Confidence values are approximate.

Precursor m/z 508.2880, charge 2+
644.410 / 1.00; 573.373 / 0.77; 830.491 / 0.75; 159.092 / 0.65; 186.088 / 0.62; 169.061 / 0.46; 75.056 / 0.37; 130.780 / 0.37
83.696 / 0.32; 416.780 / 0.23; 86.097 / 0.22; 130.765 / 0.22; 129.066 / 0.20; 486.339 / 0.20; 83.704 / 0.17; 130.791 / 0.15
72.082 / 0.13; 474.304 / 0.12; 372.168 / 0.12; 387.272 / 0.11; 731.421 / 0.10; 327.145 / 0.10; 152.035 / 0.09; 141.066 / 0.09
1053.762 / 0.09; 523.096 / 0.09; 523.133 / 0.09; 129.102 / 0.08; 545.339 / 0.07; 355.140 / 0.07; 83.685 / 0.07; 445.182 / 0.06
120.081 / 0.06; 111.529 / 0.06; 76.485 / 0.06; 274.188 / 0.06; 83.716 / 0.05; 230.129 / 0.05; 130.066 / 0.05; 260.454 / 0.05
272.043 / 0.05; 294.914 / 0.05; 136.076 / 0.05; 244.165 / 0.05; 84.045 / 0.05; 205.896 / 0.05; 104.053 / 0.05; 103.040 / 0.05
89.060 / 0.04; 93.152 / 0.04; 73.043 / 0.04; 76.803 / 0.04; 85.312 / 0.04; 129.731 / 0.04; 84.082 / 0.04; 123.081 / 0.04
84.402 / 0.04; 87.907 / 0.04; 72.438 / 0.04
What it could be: {"GQWASVIRV": "99%"}
Mods: none; Molecular formula: C46H74N14O12; Precursor mass error: +0.4 ppm; Explained intensity: 55%; Backbone bonds with an ion: 6 of 8; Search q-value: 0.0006; Source protein: Splicing factor 3B subunit 3 (SF3B3, Q15393)
Fragment ions:
644.410 / 1.00 "y6"; 573.373 / 0.77 "y5"; 830.491 / 0.75 "y7"; 159.092 / 0.65 "imm. W"; 186.088 / 0.62 "b2"; 169.061 / 0.46 "b2-NH3"; 75.056 / 0.37 "?"; 130.780 / 0.37 "?"
83.696 / 0.32 "?"; 416.780 / 0.23 "?"; 86.097 / 0.22 "imm. L/I"; 130.765 / 0.22 "?"; 129.066 / 0.20 "?"; 486.339 / 0.20 "y4"; 83.704 / 0.17 "?"; 130.791 / 0.15 "?"
72.082 / 0.13 "imm. V"; 474.304 / 0.12 "?"; 372.168 / 0.12 "b3"; 387.272 / 0.11 "y3"; 731.421 / 0.10 "?"; 327.145 / 0.10 "?"; 152.035 / 0.09 "?"; 141.066 / 0.09 "?"
1053.762 / 0.09 "?"; 523.096 / 0.09 "?"; 523.133 / 0.09 "?"; 129.102 / 0.08 "?"; 545.339 / 0.07 "?"; 355.140 / 0.07 "b3-NH3"; 83.685 / 0.07 "?"; 445.182 / 0.06 "?"
120.081 / 0.06 "?"; 111.529 / 0.06 "?"; 76.485 / 0.06 "?"; 274.188 / 0.06 "y2"; 83.716 / 0.05 "?"; 230.129 / 0.05 "?"; 130.066 / 0.05 "?"; 260.454 / 0.05 "?"
272.043 / 0.05 "?"; 294.914 / 0.05 "?"; 136.076 / 0.05 "?"; 244.165 / 0.05 "?"; 84.045 / 0.05 "imm. Q-NH3"; 205.896 / 0.05 "?"; 104.053 / 0.05 "?"; 103.040 / 0.05 "?"
89.060 / 0.04 "?"; 93.152 / 0.04 "?"; 73.043 / 0.04 "?"; 76.803 / 0.04 "?"; 85.312 / 0.04 "?"; 129.731 / 0.04 "?"; 84.082 / 0.04 "?"; 123.081 / 0.04 "?"
84.402 / 0.04 "?"; 87.907 / 0.04 "?"; 72.438 / 0.04 "?"

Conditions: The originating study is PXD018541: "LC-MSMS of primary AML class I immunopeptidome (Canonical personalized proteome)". The sample material stems from Homo sapiens. Sample conditions: material: leukemic blasts; clinical group: acute myeloid leukemia; extract: MHC class I peptides. Measurement was carried out with no protease digestion. Tandem mass spectra were obtained on Q Exactive HF.